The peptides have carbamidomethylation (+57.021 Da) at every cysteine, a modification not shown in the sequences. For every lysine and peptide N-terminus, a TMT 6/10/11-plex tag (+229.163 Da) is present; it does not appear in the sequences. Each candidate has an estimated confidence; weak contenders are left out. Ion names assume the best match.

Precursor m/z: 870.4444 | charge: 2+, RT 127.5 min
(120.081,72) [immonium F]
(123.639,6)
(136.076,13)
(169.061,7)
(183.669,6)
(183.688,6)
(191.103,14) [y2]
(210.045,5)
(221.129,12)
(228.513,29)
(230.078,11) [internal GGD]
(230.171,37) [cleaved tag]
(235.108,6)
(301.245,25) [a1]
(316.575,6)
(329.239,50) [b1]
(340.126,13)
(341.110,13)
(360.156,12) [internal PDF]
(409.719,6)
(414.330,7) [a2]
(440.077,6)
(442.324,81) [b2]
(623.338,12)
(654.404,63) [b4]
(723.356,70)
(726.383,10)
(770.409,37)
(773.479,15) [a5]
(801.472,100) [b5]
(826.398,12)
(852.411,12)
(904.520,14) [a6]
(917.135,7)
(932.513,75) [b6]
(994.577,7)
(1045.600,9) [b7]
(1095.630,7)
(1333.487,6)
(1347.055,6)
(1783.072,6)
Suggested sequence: VIPDFMLQGGDFTA [almost certain, 99%]
Modified residues: only the fixed ones
Mass error: -3.5 ppm
Share of listed intensity explained: 64%
Backbone bonds with an ion: 7 of 13
Specificity: one end was not made by the enzyme
Residues whose order the peaks leave open: P3-D4, Q8-F12, T13-A14

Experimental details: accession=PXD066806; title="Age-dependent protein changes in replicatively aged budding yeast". Species of origin: Saccharomyces cerevisiae. Experimental condition: strain: BY4743 (diploid); material: isolated nuclei. enzyme=trypsin. Instrument for these spectra: Q Exactive.